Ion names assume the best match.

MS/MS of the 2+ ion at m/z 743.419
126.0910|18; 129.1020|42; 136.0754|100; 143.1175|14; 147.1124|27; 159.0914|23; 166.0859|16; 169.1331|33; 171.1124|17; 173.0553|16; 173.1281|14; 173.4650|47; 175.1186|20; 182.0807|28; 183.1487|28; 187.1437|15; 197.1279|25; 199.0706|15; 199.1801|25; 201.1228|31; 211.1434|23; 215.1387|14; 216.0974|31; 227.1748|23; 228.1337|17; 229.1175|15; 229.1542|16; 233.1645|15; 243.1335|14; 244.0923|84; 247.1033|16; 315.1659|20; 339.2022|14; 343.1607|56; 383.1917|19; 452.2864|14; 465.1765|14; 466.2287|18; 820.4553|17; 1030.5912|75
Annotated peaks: 244.0923 is b3+, 1030.5912 is y9+, 343.1607 is b4+, 129.1020 is y1-H2O+, 216.0974 is a3+, 147.1124 is y1+, 315.1659 is a4+, 466.2287 is y4+, 228.1337 is internal-GAV, 820.4553 is y7+, 173.0553 is b2+, 452.2864 is internal-PILQ
Possible identities:
#1 DGAVIPILQIN(+0.98)GFK | high
Modified residues: deamidation on N11
Intensity explained: 39%
Observed mass: 1484.823 Da

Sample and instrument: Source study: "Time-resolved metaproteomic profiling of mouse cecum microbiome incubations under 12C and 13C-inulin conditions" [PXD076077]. Digestion of the proteins employed trypsin. Precursors were fragmented using HCD; instrument: Orbitrap Fusion.